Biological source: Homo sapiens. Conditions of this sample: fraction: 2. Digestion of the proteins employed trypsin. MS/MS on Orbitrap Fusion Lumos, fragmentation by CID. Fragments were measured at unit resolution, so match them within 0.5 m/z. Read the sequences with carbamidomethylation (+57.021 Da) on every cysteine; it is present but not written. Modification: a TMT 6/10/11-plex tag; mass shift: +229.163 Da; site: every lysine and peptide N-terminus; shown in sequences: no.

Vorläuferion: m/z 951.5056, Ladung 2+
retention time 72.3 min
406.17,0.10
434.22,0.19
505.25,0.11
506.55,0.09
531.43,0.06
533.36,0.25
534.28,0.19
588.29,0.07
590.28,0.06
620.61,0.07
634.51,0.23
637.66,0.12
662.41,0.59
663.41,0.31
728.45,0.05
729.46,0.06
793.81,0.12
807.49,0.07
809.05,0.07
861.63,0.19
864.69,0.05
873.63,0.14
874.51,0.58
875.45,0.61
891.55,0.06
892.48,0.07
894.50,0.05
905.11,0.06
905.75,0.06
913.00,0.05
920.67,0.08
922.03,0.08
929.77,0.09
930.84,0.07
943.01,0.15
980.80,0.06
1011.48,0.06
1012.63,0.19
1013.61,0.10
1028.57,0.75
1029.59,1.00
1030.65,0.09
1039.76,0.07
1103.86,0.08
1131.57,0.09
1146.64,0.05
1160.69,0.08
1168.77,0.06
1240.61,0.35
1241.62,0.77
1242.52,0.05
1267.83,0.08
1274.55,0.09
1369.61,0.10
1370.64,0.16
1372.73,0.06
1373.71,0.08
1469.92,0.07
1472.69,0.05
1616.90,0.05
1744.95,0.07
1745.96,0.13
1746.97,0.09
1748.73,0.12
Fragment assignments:
ion	m/z
y7	728.45
y8 +Y	891.55
y9 +H	1028.57
y11 +PD	1240.61
y12 +E	1369.61
b2 +GF	434.22
b3 +V	533.36
b4 +E	662.41
b6 +PD	874.51
b7 +H	1011.48
b10 +YVV	1372.73
a2	406.17
a3	505.25
a4	634.51
a8	1146.64
b4 M+1	663.41
ID: GFVEPDHYVVVGAQR (prob. 99%)
PTMs: only the fixed ones | Calculated mass: 1900.9998 Da | Matched intensity: 38% | Species: Homo sapiens